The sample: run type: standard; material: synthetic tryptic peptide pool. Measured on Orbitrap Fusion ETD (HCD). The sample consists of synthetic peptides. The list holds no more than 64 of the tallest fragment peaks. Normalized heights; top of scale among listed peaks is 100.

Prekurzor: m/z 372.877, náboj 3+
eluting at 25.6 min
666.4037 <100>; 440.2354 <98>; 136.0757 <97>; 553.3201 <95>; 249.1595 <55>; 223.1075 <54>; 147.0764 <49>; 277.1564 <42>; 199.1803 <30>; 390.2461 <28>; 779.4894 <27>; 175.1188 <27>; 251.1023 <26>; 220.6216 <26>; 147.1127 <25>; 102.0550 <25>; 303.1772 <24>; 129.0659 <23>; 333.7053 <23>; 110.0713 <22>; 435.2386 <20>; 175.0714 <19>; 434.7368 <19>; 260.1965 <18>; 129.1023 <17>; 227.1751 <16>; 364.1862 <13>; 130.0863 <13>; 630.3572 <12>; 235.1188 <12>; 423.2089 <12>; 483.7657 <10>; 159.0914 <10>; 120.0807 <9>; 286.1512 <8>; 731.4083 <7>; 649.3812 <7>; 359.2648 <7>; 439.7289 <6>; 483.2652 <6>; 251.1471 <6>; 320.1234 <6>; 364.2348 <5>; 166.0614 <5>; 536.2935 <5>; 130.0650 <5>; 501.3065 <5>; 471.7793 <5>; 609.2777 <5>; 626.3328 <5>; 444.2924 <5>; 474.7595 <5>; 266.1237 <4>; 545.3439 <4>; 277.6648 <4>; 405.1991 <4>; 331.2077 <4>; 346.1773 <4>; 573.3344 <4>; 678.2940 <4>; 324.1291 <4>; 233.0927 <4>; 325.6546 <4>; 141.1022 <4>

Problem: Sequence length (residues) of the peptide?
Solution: 9 amino acid residues.

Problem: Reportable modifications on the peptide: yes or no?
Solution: No, there is none to report.

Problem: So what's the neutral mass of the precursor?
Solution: The neutral mass is 1115.609 Da, from (m/z − 1.00728) × 3.

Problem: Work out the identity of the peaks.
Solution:
175.1188  y1
303.1772  y2
440.2354  y3
220.6216  y3^2
553.3201  y4
666.4037  y5
333.7053  y5^2
779.4894  y6
390.2461  y6^2
471.7793  y7^2
175.0714  b2
286.1512  y2-NH3
423.2089  y3-NH3
536.2935  y4-NH3
649.3812  y5-NH3
320.1234  b3-H2O
147.0764  a2
199.1803  LL-CO internal
223.1075  SY-CO internal
227.1751  LL internal
233.0927  SY-H2O internal
249.1595  YL-CO internal
251.1023  SY internal
251.1471  IH internal
266.1237  HQ internal
277.1564  YL internal
346.1773  SYL-H2O internal
364.1862  SYL internal
364.2348  LIH internal
110.0713  H immonium
136.0757  Y immonium

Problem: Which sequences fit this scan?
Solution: SSYLLIHQR
Conf.: 95%
Could also be: SSYLIIHQR [5%]
I/L variants: identical fragment masses.